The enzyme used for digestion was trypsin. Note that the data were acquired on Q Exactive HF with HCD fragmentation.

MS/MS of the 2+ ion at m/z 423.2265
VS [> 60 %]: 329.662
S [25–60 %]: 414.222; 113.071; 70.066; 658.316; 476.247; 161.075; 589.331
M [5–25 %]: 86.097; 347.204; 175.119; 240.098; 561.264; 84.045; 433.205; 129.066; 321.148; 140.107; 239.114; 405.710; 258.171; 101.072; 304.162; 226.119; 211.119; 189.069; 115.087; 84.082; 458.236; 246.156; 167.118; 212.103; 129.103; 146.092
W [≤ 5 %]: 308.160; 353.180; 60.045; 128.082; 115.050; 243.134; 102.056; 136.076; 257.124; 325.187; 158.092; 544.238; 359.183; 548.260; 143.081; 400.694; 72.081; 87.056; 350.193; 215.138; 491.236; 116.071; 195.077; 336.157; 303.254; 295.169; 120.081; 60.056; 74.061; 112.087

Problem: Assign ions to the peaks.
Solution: 175.119 is y1 +R, 246.156 is y2 +A, 347.204 is y3 +T, 476.247 is y4 +E, 589.331 is y5 +L, 295.169 is y5(2+), 257.124 is b2 +QQ, 158.092 is y1-17, 458.236 is y4-18, 350.193 is y6-18(2+), 239.114 is b2-18, 240.098 is b2-17, 353.180 is b3-17, 101.072 is a1, 414.222 is prec-18(2+), 74.061 is imm(T), 84.045 is imm(E-18), 86.097 is imm(L/I), 102.056 is imm(E), 112.087 is imm(R-17)

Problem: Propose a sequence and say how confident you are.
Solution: QQLETAR
How sure: high, 98%
Next best: -

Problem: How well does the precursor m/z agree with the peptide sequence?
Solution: Theoretical m/z 423.2274; mass error -2.2 ppm.

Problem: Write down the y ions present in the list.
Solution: y1, y2, y3, y4 and y5.

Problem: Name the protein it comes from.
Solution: E3 ubiquitin-protein ligase KCMF1 (KCMF1, Q9P0J7), residues 246 to 252.

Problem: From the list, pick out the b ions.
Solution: b2.